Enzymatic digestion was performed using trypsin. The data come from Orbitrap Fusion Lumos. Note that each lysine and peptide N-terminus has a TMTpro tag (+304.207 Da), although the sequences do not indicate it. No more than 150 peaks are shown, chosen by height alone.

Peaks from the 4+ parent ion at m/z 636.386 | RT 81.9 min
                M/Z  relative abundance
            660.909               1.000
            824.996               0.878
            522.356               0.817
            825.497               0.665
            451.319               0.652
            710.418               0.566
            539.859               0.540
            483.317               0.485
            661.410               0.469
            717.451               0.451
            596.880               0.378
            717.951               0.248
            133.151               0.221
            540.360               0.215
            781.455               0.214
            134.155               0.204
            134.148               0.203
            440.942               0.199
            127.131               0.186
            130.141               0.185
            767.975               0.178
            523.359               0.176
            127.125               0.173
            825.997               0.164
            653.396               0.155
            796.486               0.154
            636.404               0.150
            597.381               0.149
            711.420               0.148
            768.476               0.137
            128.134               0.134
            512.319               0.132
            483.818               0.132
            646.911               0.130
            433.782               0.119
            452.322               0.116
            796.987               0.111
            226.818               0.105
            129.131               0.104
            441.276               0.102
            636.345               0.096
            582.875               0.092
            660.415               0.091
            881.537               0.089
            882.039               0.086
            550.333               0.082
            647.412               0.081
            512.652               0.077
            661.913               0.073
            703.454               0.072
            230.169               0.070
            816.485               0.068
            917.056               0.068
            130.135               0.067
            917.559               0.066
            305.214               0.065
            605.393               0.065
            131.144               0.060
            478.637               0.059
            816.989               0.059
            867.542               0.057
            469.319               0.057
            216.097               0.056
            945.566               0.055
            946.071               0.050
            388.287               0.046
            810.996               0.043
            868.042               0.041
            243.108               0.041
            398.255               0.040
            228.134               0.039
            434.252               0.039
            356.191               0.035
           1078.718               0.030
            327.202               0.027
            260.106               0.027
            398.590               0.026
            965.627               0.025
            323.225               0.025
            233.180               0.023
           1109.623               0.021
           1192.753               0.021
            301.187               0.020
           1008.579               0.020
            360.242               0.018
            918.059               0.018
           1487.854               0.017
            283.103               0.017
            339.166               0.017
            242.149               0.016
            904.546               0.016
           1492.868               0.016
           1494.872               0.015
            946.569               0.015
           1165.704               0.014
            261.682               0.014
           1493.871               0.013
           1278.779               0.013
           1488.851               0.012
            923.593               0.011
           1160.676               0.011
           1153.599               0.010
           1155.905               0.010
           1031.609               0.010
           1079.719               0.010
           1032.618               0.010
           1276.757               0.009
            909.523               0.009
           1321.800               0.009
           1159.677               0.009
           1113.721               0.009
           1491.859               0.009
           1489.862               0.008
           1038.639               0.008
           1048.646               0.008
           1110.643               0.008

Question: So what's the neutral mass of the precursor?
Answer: Result 2541.515 Da; calc: (m/z − 1.00728) × 4.

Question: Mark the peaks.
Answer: 451.319 [y1+ +K] | 522.356 [y2+ +A] | 261.682 [y2++] | 653.396 [y3+ +M] | 327.202 [y3++] | 710.418 [y4+ +G] | 781.455 [y5+ +A] | 1008.579 [y8+ +GGL] | 1109.623 [y9+ +T] | 434.252 [b1+ +E] | 433.782 [b2++ +K] | 965.627 [b3+ +V] | 483.317 [b3++] | 1078.718 [b4+ +I] | 539.859 [b4++] | 1192.753 [b5+ +N] | 596.880 [b5++] | 660.909 [b6++ +Q] | 717.451 [b7++ +L] | 767.975 [b8++ +T] | 796.486 [b9++ +G] | 824.996 [b10++ +G] | 881.537 [b11++ +L] | 917.056 [b12++ +A] | 945.566 [b13++ +G] | 816.485 [b10-NH3++] | 216.097 [int(TGG)] | 228.134 [int(IN)] | 242.149 [int(QL)] | 243.108 [int(NQ)] | 260.106 [int(AGM)] | 356.191 [int(INQ)] | 305.214 [cleaved tag] | 127.125 [tag reporter] | 127.131 [tag reporter] | 128.134 [tag reporter] | 129.131 [tag reporter] | 130.135 [tag reporter] | 130.141 [tag reporter] | 131.144 [tag reporter] | 133.151 [tag reporter] | 134.148 [tag reporter] | 134.155 [tag reporter] | 452.322 [y1+ iso1] | 483.818 [b3++ iso1] | 523.359 [y2+ iso1] | 540.360 [b4++ iso1] | 597.381 [b5++ iso1] | 661.410 [b6++ iso1] | 661.913 [b6++ iso2] | 711.420 [y4+ iso1] | 717.951 [b7++ iso1] | 768.476 [b8++ iso1] | 796.987 [b9++ iso1] | 816.989 [b10-NH3++ iso1] | 825.497 [b10++ iso1] | 825.997 [b10++ iso2] | 882.039 [b11++ iso1] | 917.559 [b12++ iso1] | 918.059 [b12++ iso2] | 946.071 [b13++ iso1] | 946.569 [b13++ iso2] | 1079.719 [b4+ iso1]

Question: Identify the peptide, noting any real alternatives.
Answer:
  EKVINQLTGGLAGMAK - 0.99

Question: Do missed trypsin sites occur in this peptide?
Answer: 1 skipped, after K2.

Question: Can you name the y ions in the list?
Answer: y1, y2, y3, y4, y5, y8 and y9.

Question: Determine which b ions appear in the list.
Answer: b1, b2, b3, b4, b5, b6, b7, b8, b9, b10, b11, b12 and b13.

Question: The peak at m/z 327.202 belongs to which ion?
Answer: The peak at m/z 327.202 comes from y3++, that is, the last 3 residues (MAK), charge 2+.